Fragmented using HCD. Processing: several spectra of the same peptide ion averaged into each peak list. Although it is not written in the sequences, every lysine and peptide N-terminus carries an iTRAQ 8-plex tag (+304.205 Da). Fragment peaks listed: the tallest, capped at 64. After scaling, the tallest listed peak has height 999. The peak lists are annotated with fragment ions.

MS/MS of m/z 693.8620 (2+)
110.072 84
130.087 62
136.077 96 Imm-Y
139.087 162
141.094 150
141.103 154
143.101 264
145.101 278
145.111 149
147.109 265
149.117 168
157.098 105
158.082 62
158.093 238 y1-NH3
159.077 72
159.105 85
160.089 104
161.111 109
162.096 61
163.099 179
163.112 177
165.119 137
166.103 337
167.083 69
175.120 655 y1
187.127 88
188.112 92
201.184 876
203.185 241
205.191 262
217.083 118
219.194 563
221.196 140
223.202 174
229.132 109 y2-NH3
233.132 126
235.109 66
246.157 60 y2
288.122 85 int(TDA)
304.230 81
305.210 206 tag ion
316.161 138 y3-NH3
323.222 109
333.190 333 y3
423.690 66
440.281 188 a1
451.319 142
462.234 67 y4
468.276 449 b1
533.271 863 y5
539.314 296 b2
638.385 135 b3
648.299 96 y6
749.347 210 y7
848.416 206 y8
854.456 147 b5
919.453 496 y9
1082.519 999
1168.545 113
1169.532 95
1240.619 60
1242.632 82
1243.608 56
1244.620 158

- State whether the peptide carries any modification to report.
  No, none to report.

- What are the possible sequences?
  YAVTDAESAR (firm)

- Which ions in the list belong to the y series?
  y1, y2, y3, y4, y5, y6, y7, y8 and y9.